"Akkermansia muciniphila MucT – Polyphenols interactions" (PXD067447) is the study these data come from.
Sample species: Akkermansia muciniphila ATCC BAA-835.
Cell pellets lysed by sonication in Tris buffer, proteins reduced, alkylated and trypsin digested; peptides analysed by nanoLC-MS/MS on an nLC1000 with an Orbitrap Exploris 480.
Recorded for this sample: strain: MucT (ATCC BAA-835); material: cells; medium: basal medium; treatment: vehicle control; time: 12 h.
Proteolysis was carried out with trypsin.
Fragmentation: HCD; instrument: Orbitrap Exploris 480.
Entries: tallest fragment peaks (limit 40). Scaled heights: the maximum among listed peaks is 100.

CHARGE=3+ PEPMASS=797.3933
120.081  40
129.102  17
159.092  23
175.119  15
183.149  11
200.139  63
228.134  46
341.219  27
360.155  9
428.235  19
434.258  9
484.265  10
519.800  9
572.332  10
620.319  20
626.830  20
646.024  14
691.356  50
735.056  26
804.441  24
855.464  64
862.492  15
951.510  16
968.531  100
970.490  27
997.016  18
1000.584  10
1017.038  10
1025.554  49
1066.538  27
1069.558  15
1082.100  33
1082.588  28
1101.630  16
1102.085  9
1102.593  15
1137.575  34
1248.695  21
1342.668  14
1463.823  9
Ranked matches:
* VGFETQDASISWVDPWFLHR (good, 90%)
Theoretical neutral mass: 2389.1491 Da
Error: +3.7 ppm
Source protein: Outer membrane protein assembly factor BamA (Amuc_1053, B2UQZ4)
Location: 519-538
Precursor neutral mass: 2389.158 Da
Residues the ladder does not order: V1-I10, S11-W12, P15-W16, F17-H19
Fragment matches: {"120.081": "F immonium", "129.102": "a(2)", "159.092": "W immonium", "175.119": "y(1)", "428.235": "y(6)^2", "572.332": "y(4)", "855.464": "y(6)", "970.490": "y(7)", "1069.558": "y(8)", "1342.668": "y(10)"}